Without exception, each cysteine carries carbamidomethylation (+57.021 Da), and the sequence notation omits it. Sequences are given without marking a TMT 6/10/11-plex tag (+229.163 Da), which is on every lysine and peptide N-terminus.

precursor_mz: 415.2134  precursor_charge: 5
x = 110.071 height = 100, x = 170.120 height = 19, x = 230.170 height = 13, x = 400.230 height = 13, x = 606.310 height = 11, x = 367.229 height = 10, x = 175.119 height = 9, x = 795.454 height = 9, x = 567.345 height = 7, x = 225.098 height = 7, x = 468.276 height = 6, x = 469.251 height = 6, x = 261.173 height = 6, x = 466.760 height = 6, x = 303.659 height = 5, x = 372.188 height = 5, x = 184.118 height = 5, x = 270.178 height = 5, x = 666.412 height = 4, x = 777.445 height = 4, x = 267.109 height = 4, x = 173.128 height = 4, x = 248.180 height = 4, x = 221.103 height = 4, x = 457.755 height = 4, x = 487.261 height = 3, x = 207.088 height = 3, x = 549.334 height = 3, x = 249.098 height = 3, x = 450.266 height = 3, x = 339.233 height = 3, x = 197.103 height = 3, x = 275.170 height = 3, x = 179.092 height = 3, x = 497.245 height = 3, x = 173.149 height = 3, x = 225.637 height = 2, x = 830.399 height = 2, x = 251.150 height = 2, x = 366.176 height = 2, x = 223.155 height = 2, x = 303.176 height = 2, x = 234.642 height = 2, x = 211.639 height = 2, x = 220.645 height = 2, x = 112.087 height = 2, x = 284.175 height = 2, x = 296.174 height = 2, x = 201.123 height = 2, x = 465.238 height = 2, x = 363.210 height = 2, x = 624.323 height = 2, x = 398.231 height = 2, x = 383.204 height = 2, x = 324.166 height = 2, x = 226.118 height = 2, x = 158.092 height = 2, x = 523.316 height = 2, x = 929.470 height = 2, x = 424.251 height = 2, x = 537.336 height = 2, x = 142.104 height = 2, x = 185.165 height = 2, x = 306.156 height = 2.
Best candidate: HTVVEHLVSHHS[Phospho]PQR
Match probability: 0.95
Modified residues: phosphorylation on S12
Molecular formula: C84[13C]4H140N28[15N]O27P
Theoretical neutral mass: 2071.0316 Da
Precursor error: -0.5 ppm
Matched intensity: 81%
Bond coverage: 9 of 14
From protein: Zinc finger protein 362 (ZNF362, Q5T0B9)
Neutral mass: 2071.031 Da
Peak assignments: immonium H at 110.071, immonium R-NH3 at 112.087, y1-NH3+ at 158.092, int(TV-CO) at 173.128, y1+ at 175.119, b1++ at 184.118, int(SH-CO) at 197.103, int(TV) at 201.123, int(SH-H2O) at 207.088, int(HL-CO) at 223.155, int(SH) at 225.098, b2-H2O++ at 225.637, int(PQ) at 226.118, cleaved tag at 230.170, b2++ at 234.642, int(EH-H2O) at 249.098, int(HL) at 251.150, int(EH) at 267.109, b3-H2O++ at 275.170, b3++ at 284.175, y2+ at 303.176, y5-H3PO4++ at 303.659, int(VSH-H2O) at 306.156, int(VSH) at 324.166, a1+ at 339.233, int(VEH) at 366.176, b1+ at 367.229, y6-H3PO4++ at 372.188, y3-NH3+ at 383.204, b5++ at 398.231, y3+ at 400.230, b2-H2O+ at 450.266, b6-H2O++ at 457.755, y8-H3PO4++ at 465.238, b6++ at 466.760, b2+ at 468.276, y4-H3PO4+ at 469.251, b3-H2O+ at 549.334, b3+ at 567.345, y5-H3PO4+ at 606.310, b4+ at 666.412, b5-H2O+ at 777.445, b5+ at 795.454, y7-H3PO4+ at 830.399, y8-H3PO4+ at 929.470

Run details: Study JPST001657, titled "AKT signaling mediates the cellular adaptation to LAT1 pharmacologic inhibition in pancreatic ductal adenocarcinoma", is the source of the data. Organism of origin: Homo sapiens. Proteins were digested with trypsin. Instrument | Q Exactive.